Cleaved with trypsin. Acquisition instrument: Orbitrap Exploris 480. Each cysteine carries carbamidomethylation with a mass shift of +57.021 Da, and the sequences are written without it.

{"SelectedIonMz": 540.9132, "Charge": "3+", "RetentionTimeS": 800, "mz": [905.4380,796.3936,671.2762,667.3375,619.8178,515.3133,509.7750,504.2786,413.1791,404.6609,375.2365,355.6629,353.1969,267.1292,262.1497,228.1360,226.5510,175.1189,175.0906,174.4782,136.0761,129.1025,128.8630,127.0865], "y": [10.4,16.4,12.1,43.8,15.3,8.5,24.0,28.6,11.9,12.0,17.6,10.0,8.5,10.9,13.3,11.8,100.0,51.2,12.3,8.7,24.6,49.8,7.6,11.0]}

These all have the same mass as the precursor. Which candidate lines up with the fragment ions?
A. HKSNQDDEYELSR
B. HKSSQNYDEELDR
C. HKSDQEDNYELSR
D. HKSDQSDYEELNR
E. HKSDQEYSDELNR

A, which is HKSNQDDEYELSR. Ion types: b and y; matched: 9 for A, 2 for B, 6 for C, 2 for D and 2 for E.

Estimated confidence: 98%
Fragment ions:
ion	m/z
imm. Y	136.0761
y1	175.1189
y2	262.1497
b3	353.1969
b6²⁺	355.6629
y3	375.2365
b7-NH3²⁺	404.6609
b7²⁺	413.1791
y4	504.2786
y5	667.3375
b11-H2O²⁺	671.2762
y6	796.3936